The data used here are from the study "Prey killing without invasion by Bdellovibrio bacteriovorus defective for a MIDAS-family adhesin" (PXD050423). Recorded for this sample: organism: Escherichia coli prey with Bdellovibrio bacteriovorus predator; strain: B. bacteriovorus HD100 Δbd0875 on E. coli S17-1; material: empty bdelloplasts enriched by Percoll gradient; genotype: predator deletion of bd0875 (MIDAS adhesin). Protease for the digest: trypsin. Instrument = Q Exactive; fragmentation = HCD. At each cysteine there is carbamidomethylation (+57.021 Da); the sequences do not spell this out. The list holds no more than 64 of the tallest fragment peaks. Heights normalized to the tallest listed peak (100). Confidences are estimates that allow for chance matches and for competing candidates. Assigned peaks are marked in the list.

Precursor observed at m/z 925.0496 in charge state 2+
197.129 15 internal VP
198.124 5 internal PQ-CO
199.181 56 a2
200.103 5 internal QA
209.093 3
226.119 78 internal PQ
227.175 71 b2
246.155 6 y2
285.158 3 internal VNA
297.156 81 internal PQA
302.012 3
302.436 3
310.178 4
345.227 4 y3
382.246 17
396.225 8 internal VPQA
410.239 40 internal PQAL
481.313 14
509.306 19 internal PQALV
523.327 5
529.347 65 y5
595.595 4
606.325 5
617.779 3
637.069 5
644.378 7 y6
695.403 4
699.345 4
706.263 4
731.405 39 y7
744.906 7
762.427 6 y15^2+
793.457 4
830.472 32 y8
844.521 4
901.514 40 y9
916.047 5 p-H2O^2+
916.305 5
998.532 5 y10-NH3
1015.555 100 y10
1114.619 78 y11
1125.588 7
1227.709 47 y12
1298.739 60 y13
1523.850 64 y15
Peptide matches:
1. IIVPQALVNAVSDALVAR (99%)
PTMs: none; Elemental formula: C83H145N23O24; Calculated monoisotopic mass: 1848.0833 Da; Mass error: +0.7 ppm; Matched intensity: 90%; Bond coverage: 13 of 17; Measured neutral mass: 1848.085 Da